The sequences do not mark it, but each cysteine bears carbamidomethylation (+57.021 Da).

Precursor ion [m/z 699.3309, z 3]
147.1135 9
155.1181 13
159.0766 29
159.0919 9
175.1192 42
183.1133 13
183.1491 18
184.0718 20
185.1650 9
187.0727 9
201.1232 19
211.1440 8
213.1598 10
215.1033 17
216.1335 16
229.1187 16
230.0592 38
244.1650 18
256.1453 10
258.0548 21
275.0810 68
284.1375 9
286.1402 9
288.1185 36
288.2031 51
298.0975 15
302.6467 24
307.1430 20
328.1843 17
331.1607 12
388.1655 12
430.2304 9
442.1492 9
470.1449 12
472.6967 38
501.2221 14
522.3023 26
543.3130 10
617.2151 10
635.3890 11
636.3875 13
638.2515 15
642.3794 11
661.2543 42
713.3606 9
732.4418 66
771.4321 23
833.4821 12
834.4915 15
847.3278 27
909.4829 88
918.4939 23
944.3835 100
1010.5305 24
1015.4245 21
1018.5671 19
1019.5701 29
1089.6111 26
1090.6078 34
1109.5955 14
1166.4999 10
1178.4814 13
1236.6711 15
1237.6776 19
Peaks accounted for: y1+ 147.1135, y2+ 307.1430, y4+ 501.2221, y5+ 661.2543, y6+ 847.3278, y7+ 944.3835, y7++ 472.6967, y8+ 1015.4245, y9+ 1178.4814, b2+ 216.1335, b3+ 331.1607, b4+ 430.2304, b5+ 543.3130, b6+ 642.3794, b7+ 771.4321, b8+ 918.4939, internal DVL 328.1843, internal PWCGH 638.2515, imm. W 159.0919
Proposed peptide: SKDVLVEFYAPWCGHCK, 99%
Formula: C95H138N24O26S2; Calculated mass: 2094.9656 Da; Mass error: +2.5 ppm; Matched intensity: 30%; Backbone bonds with an ion: 14 of 16; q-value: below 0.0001; From protein: Protein disulfide-isomerase (EmuJ_001022300, A0A068YGS7); Protein positions: 608-624; Observed mass: 2094.971 Da; Order taken from the database: S1-K2, G14-H15
Probably mixed in: CNIGDCHFAGQTPISFIR, 3+, precursor 698.33. Ions: y1+ 175.1192, b2+ 275.0810, y2+ 288.2031, b3+ 388.1655, y4+ 522.3023, y5+ 635.3890, y6+ 732.4418, y7+ 833.4821, y9+ 1018.5671, y10+ 1089.6111, y11+ 1236.6711

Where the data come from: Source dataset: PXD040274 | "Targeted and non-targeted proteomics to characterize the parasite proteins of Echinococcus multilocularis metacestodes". The sample was taken from Echinococcus multilocularis. Experimental condition: material: metacestode vesicle tissue; method: nanoLC C18, Q Exactive, data-dependent label-free. The digestion used trypsin. Tandem mass spectra were obtained by HCD.